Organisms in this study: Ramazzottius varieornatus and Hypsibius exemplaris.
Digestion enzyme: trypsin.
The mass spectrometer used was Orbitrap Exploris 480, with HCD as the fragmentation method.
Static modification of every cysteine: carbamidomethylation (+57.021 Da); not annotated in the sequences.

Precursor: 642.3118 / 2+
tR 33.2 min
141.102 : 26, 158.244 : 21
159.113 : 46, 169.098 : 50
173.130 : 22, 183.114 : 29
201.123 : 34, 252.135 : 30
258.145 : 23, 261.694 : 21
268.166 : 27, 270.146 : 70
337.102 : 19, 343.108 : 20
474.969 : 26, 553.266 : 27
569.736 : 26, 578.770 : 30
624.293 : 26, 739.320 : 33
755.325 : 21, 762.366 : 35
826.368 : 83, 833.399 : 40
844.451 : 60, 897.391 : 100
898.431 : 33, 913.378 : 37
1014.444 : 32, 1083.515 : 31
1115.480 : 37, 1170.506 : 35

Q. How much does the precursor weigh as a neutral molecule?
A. In daltons, 1282.609, from (m/z − 1.00728) × 2.

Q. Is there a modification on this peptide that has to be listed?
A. Yes, the following: oxidation on M11.

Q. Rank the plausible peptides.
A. ISSVASDATSM(ox)AK - 99%

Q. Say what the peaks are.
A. a2 (173.130), b2-H2O (183.114), b2 (201.123), int SVA (258.145), b3-H2O (270.146), y5 (553.266), y6 (624.293), y7 (739.320), y8 (826.368), y9-CH4SO (833.399), y9 (897.391), y11 (1083.515)

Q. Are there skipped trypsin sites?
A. No.